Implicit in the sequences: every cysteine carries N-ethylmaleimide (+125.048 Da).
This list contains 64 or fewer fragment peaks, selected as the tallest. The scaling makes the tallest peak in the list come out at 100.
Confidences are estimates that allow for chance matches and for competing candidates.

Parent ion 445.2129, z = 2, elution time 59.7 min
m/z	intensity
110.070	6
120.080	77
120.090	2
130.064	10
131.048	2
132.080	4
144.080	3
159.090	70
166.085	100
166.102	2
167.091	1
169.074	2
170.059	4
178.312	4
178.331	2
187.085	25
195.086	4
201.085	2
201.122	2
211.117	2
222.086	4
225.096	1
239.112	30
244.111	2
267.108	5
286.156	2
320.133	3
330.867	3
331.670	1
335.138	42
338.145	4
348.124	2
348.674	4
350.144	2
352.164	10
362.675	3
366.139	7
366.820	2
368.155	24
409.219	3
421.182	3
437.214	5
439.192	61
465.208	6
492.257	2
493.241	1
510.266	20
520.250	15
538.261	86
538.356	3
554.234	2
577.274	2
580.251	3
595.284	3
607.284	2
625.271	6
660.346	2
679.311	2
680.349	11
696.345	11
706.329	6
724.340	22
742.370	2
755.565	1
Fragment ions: y1 166.085, y2 352.164, b2 239.112, b3 368.155, b4 439.192, b5 538.261, b6 724.340, b6(2+) 362.675, b3-18 350.144, b4-18 421.182, b5-18 520.250, b6-18 706.329, a2 211.117, a5 510.266, a6 696.345, internal-EA 201.085, internal-HE 267.108, internal-VW 286.156, internal-HEA-18 320.133, internal-HEA 338.145, internal-HEAV 437.214, imm H 110.070, imm F 120.080, imm W 159.090, y1 isotope 167.091
Leading candidate: THEAVWF, probability 95%
Mods: none
Formula: C43H56N10O11
Precursor error: -2.0 ppm
Share of listed intensity explained: 75%
Precursor neutral mass: 888.411 Da
Termini: one end was not made by the enzyme
Residues whose order the peaks leave open: T1-H2

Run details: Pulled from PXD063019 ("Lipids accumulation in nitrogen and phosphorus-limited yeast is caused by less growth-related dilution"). The study's record names Yarrowia lipolytica and Rhodotorula toruloides. The sample: strain: IFO0880; material: cells; method: label-free data-dependent acquisition, Orbitrap Fusion Lumos. Proteolytic enzyme: trypsin. Fragmentation by HCD.